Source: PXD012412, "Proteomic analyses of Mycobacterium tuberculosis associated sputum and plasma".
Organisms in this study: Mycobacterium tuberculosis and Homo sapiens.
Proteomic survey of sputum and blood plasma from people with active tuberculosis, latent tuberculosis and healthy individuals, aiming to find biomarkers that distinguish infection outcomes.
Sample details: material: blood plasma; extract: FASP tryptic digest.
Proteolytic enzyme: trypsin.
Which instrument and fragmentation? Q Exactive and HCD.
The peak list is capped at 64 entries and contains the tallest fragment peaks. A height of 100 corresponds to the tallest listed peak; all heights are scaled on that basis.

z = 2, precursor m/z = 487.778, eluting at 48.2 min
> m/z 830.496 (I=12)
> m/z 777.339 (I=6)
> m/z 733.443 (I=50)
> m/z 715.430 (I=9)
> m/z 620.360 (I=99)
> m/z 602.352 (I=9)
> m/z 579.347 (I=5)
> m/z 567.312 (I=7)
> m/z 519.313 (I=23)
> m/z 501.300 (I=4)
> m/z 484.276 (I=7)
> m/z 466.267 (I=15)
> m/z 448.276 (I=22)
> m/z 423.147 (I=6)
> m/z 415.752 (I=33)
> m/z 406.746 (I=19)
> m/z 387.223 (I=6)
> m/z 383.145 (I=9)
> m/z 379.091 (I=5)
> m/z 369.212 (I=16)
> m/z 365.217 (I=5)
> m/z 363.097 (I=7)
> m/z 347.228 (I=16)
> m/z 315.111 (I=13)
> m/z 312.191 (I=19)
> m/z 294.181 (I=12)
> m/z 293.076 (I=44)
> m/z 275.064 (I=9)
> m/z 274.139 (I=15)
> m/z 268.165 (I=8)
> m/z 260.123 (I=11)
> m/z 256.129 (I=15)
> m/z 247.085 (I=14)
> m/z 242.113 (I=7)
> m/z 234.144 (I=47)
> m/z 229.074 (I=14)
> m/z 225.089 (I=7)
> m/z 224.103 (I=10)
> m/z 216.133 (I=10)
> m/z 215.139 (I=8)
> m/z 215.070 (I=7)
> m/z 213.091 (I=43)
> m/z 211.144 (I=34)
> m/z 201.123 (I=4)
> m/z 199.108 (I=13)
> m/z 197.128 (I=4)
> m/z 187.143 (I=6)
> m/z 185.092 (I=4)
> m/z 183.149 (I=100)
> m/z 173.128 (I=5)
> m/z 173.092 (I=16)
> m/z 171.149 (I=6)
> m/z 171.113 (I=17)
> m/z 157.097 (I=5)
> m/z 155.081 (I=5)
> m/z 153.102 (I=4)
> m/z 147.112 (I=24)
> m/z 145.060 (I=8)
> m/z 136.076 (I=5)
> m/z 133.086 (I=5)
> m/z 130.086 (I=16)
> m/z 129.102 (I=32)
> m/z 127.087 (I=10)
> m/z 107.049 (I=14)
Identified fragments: y(1) (147.112), y(2) (234.144), y(3) (347.228), y(4) (448.276), y(5) (519.313), y(6) (620.360), y(7) (733.443), y(8) (830.496), y(8)²⁺ (415.752), b(1) (145.060), b(2) (242.113), y(1)-H2O (129.102), y(1)-NH3 (130.086), y(2)-H2O (216.133), y(5)-H2O (501.300), y(6)-H2O (602.352), y(7)-H2O (715.430), y(8)-H2O²⁺ (406.746), b(2)-H2O (224.103), int TA-H2O (155.081), int TA (173.092), int LS-CO (173.128), int PL-CO (183.149), int LT-CO (187.143), int LT-H2O (197.128), int LS (201.123), int PL (211.144), int LT (215.139), int TAT-H2O (256.129), int TAT (274.139), int PLT-H2O (294.181), int PLT (312.191), int LTAT (387.223), int PLTAT (484.276)
Peptide: [+43.0058]-TPLTATLSK
Posterior probability: 90%
Formula: C42H75N11O15
Explained intensity: 68%
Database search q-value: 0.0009
Order taken from the database: none